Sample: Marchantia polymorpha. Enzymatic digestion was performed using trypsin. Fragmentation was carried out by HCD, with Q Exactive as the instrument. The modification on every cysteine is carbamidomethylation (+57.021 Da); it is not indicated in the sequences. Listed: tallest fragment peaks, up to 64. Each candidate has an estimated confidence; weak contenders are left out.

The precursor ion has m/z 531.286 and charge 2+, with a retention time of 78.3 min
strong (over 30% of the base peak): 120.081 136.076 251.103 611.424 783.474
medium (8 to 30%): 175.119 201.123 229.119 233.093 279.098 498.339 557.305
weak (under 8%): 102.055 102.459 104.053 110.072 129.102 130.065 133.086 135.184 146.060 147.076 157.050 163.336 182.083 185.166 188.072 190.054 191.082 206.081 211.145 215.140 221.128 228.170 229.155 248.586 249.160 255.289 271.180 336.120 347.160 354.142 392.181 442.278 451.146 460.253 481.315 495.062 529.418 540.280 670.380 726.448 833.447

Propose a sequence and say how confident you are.
DYGDLPLLR
Confidence: 0.99

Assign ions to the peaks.
| m/z | ion |
|---|---|
| 175.12 | y(1) |
| 498.34 | y(4) |
| 611.42 | y(5) |
| 726.45 | y(6) |
| 783.47 | y(7) |
| 279.10 | b(2) |
| 336.12 | b(3) |
| 451.15 | b(4) |
| 271.18 | y(2)-NH3 |
| 481.32 | y(4)-NH3 |
| 251.10 | a(2) |
| 201.12 | internal DL-CO |
| 211.15 | internal LP |
| 229.12 | internal DL |
| 136.08 | imm. Y |

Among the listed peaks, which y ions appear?
y1, y4, y5, y6 and y7.

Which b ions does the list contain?
b2, b3 and b4.

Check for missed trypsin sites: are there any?
Missed cleavages: none.